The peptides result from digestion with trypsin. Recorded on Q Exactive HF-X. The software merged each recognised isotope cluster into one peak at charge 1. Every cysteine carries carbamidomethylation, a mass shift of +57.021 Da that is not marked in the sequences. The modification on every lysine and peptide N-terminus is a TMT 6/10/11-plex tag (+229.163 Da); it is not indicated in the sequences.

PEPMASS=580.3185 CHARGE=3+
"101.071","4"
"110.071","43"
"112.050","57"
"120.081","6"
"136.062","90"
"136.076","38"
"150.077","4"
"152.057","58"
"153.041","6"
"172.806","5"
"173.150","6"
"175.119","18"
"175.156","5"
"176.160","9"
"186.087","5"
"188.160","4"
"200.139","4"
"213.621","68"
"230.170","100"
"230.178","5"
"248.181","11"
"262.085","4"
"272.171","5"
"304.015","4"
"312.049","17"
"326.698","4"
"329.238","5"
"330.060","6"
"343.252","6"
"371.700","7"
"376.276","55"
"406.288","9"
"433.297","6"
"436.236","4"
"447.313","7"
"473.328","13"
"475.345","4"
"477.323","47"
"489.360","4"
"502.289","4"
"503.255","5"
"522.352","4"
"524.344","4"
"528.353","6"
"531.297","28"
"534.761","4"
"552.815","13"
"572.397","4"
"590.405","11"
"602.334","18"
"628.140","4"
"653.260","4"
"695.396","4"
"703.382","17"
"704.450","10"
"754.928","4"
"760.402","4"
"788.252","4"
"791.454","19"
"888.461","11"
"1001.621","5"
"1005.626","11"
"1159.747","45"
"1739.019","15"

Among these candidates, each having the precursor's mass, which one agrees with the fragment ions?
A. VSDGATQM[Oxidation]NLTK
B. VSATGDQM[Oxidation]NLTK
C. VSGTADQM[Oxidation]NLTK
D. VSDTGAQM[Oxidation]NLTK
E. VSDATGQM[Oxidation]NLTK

VSDATGQM[Oxidation]NLTK, choice E. b and y ions matched in the spectrum: 8 for A, 7 for B, 7 for C, 8 for D and 10 for E.

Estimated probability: 99%
Peak assignments: 101.071: imm. Q; 230.170: intact tag; 329.238: b1; 376.276: y1; 477.323: y2; 531.297: b3; 572.397: y3-H2O; 590.405: y3; 602.334: b4; 703.382: b5; 704.450: y4; 760.402: b6; 888.461: b7